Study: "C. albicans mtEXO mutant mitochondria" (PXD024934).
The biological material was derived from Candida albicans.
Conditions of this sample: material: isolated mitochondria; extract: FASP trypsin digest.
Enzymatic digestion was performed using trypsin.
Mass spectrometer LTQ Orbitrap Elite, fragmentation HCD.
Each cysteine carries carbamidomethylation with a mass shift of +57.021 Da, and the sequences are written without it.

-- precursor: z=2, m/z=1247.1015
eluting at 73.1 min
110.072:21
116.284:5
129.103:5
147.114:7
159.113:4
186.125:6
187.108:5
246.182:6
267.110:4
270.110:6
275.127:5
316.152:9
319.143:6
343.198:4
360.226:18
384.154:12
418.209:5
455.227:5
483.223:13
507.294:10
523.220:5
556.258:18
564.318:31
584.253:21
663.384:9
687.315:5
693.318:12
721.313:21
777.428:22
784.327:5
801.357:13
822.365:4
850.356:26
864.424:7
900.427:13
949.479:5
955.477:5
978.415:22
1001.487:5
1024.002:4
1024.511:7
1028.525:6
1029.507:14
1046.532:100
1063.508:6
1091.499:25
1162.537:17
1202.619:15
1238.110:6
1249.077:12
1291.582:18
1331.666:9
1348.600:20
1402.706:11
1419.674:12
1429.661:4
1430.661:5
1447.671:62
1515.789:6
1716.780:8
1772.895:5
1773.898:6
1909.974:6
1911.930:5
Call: SVEMHHEQLAEGVPGDNVGFNVK (99%)
Formula: C107H165N31O36S; Matched intensity: 88%; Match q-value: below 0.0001; Taxon: Candida albicans; Stretches of unproven order: S1-V2, G15-D16
Peak annotations:
1046.532,y10
1447.671,b13
564.318,y5
850.356,b7
1091.499,b9
978.415,b8
777.428,y7
110.072,immonium H
721.313,b6
584.253,b5
1348.600,b12
1291.582,b11
360.226,y3
556.258,a5
1162.537,b10
1202.619,y12
1029.507,y10-NH3
483.223,PGDNV internal
693.318,a6
384.154,PGDN internal
1419.674,a13
1402.706,y14
507.294,y4
663.384,y6
316.152,b3
1331.666,y13
1716.780,b16
147.114,y1
1024.511,y19²⁺ 13C
1773.898,y17 13C
319.143,GFN internal
270.110,PGD internal
1063.508,a9
246.182,y2
1515.789,y15
1028.525,y10-H2O
955.477,y18²⁺
1772.895,y17
187.108,b2
129.103,y1-H2O
1430.661,b13-H2O 13C
275.127,HH internal
949.479,y9
418.209,NVGF internal
159.113,a2
1024.002,y19²⁺
1429.661,b13-H2O
822.365,a7
267.110,HE internal
343.198,y3-NH3